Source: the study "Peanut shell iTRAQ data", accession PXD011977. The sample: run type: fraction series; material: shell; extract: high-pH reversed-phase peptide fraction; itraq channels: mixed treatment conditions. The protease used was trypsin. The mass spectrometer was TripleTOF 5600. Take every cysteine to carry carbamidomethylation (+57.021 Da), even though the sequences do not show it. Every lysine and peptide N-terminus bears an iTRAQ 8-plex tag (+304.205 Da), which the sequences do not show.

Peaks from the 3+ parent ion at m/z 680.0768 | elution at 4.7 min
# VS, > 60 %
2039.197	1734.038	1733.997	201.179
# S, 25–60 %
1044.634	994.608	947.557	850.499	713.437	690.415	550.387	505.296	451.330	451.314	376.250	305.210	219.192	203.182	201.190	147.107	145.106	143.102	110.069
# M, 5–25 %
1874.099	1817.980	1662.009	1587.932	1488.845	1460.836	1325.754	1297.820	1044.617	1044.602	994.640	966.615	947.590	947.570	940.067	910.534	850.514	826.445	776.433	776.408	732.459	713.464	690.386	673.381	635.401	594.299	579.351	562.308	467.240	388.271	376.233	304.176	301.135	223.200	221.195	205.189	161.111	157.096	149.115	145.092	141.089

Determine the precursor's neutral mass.
2037.209 Da, from (m/z − 1.00728) × 3.

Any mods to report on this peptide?
Modifications to report: none.

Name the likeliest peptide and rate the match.
  AEGKPPHYVK: 0.99

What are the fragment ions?
713.44 -> y3+, 376.25 -> b1+, 947.56 -> y5+, 994.61 -> b4+, 305.21 -> cleaved tag, 451.31 -> y1+, 505.30 -> b2+, 110.07 -> H immonium, 550.39 -> y2+, 1325.75 -> b7+, 1044.62 -> y6+, 562.31 -> b3+, 1488.85 -> b8+, 850.51 -> y4+, 966.62 -> a4+, 1587.93 -> b9+